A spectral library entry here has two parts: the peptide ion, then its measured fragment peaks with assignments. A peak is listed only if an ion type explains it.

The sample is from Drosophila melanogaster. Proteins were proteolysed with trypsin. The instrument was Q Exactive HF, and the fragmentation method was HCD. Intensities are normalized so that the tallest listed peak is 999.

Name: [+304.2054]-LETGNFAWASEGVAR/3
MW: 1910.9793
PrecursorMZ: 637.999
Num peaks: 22
102.054 155 imm E
129.101 114 internal-GV-28
157.095 37 internal-GV
158.091 123 y1-17
159.090 999 imm W
175.117 383 y1
230.127 74 internal-AW-28
258.120 86 internal-AW
305.207 162 tag ion
402.241 239 y4
418.289 358 b1
519.335 75 a2
531.281 75 y5
547.328 233 b2
618.313 347 y6
689.347 408 y7
705.395 87 b4
819.438 410 b5
875.426 300 y8
946.463 71 y9
966.495 100 b6
1037.533 134 b7
Confidence: near certain, 99%